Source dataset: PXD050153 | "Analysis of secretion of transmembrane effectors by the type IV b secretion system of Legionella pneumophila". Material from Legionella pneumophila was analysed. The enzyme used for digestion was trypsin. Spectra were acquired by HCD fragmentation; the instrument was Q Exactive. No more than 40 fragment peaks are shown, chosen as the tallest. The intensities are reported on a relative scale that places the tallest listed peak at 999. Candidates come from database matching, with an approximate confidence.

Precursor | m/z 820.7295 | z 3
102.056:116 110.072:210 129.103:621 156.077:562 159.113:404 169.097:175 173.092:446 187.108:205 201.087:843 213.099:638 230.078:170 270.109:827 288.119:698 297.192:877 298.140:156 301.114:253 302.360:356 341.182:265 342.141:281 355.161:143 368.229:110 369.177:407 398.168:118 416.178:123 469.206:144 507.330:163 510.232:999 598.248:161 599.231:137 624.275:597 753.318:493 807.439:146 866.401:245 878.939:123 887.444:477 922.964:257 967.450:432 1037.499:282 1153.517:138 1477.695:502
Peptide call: AESVNDAPAKPINGETIENPAEGH (high)
PTMs: none; Chemical formula: C103H162N30O40; Precursor mass error: +4.1 ppm; Explained intensity: 88%; Backbone bonds with an ion: 15 of 23; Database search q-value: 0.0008; Source protein: ATP-dependent zinc metalloprotease FtsH (ftsH, A0AAN5T7W4); Species: Legionella pneumophila; Order taken from the database: A1-E2, N5-D6, P8-K10, P11-N13, G14-E15, P20-A21
Peak labels:
102.056 116 E immonium
110.072 210 H immonium
129.103 621 n/a
156.077 562 y1
159.113 404 internal SV-CO
169.097 175 internal AP
173.092 446 a2
187.108 205 internal SV
201.087 843 b2
213.099 638 y2
230.078 170 internal ND
270.109 827 b3-H2O
288.119 698 b3
297.192 877 internal PAK
298.140 156 internal PAE
301.114 253 internal NDA
302.360 356 n/a
341.182 265 n/a
342.141 281 y3
355.161 143 internal DAPA
368.229 110 internal APAK
369.177 407 b4-H2O
398.168 118 internal NDAP
416.178 123 internal SVND
469.206 144 n/a
507.330 163 internal PAKPI
510.232 999 y5
598.248 161 b6-H2O
599.231 137 b6-NH3
624.275 597 y6
753.318 493 y7
807.439 146 n/a
866.401 245 y8
878.939 123 n/a
887.444 477 y17++
922.964 257 y18++
967.450 432 y9
1037.499 282 y20++
1153.517 138 y11
1477.695 502 y14